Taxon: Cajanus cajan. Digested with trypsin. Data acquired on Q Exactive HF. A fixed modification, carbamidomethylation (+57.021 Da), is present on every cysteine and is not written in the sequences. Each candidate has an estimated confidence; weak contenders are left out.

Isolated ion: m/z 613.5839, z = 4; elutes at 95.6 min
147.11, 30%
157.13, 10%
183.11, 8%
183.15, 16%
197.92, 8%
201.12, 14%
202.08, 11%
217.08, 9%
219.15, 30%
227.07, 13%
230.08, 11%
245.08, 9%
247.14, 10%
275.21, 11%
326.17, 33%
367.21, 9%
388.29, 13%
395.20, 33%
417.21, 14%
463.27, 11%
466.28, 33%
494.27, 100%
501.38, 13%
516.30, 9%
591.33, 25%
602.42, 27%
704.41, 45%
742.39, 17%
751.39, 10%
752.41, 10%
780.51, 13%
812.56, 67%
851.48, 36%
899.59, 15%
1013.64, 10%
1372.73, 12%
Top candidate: GSLHVPIFVEDEDNTPVTLLKK
Probability: 0.99
PTMs: none | Elemental formula: C111H179N27O35 | Theoretical neutral mass: 2450.3057 Da | Mass error: +0.3 ppm | Matched intensity: 74% | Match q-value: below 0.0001 | Protein match: Rhodanese domain-containing protein (KK1_033681, A0A151RQJ2) | Residues: 86-107 | Neutral mass: 2450.306 Da | Order taken from the database: G1-H4, D11-D13, T15-V17
What each peak is: {"147.11": "y1", "183.11": "internal SL-H2O", "201.12": "internal SL", "202.08": "internal DN-CO", "217.08": "internal ED-CO", "219.15": "internal FV-CO", "227.07": "internal ED-H2O", "230.08": "internal DN", "245.08": "internal ED", "247.14": "internal FV", "275.21": "y2", "367.21": "a4", "388.29": "y3", "395.20": "b4", "466.28": "a5", "494.27": "b5", "501.38": "y4", "591.33": "b6", "602.42": "y5", "704.41": "b7", "742.39": "y13-H2O++", "751.39": "y13++", "851.48": "b8", "899.59": "y8", "1013.64": "y9", "1372.73": "y12"}